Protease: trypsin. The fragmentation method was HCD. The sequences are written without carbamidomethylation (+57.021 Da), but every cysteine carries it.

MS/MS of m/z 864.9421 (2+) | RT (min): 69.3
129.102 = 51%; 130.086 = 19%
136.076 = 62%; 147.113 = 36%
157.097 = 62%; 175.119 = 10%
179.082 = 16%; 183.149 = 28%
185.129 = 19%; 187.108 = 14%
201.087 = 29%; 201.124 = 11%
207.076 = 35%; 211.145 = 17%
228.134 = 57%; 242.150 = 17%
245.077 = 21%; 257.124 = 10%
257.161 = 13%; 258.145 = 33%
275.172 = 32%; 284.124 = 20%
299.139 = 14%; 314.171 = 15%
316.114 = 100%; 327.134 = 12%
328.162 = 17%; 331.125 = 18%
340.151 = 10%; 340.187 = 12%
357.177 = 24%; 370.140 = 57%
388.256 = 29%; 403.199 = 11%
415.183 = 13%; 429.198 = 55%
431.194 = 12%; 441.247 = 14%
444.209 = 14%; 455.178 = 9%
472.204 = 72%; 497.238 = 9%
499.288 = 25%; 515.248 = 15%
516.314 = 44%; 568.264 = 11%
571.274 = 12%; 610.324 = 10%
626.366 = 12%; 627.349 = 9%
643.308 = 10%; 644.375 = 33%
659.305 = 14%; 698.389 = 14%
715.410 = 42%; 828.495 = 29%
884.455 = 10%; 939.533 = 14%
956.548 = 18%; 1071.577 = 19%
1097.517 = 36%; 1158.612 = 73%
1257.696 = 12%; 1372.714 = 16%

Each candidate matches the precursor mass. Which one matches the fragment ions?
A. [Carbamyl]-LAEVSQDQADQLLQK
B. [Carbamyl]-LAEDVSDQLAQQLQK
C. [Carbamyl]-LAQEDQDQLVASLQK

B
b and y ions that find a matching peak: 7 for A, 16 for B and 5 for C.

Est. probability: 0.99
Interpreted peaks: AED internal at 316.114, y10 at 1158.612, b4 at 472.204, b1 at 157.097, b2 at 228.134, a1 at 129.102, y4 at 516.314, y6 at 715.410, y1 at 147.113, y2-NH3 at 258.145, y5 at 644.375, y2 at 275.172, y3 at 388.256, AE internal at 201.087, y7 at 828.495, y4-NH3 at 499.288, b3 at 357.177, ED internal at 245.077, y9 at 1071.577, y1-NH3 at 130.086, LA internal at 185.129, SDQ internal at 331.125, y8 at 956.548, QL internal at 242.150, AQQ internal at 328.162, y12 at 1372.714, y6-NH3 at 698.389, VS internal at 187.108, QLAQ internal at 441.247, y8-NH3 at 939.533, a4 at 444.209, AEDV internal at 415.183, y2-H2O at 257.161, b5 at 571.274, QQ internal at 257.124, y5-NH3 at 627.349